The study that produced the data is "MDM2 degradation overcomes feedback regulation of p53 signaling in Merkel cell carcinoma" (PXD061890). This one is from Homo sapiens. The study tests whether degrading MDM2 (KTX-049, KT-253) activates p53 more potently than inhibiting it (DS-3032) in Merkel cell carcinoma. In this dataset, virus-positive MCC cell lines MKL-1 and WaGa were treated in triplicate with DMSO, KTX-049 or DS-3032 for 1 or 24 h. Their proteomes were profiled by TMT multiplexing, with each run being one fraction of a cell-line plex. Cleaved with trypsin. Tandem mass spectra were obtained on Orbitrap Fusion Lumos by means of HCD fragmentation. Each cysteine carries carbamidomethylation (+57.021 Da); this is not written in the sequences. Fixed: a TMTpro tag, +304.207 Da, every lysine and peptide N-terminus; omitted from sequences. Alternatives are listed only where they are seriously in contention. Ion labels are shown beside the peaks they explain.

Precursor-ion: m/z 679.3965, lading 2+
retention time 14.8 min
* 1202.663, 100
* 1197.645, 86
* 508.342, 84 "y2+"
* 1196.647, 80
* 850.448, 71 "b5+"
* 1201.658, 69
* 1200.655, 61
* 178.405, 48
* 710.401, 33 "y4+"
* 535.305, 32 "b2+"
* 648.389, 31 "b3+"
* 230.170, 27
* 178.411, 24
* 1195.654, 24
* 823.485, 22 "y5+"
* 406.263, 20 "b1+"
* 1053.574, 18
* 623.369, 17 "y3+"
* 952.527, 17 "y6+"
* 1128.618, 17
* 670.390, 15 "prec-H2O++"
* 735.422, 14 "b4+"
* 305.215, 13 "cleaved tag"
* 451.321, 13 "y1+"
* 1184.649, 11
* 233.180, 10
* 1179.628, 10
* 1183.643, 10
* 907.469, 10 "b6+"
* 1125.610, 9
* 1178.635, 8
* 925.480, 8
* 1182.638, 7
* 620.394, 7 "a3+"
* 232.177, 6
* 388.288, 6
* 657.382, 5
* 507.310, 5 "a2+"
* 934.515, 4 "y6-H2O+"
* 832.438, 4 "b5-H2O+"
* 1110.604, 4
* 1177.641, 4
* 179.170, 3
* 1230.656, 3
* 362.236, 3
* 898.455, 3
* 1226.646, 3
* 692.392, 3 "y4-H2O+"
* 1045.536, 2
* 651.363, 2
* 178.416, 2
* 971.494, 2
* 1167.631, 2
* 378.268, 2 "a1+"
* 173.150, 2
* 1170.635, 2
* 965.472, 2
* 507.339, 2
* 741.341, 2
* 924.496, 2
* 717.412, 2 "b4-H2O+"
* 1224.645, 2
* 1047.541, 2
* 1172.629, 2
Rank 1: TELSDGK - confident
Error: +2.8 ppm
Matched intensity: 37%
Cleavages seen: 6 of 6
Order not shown by the fragments: none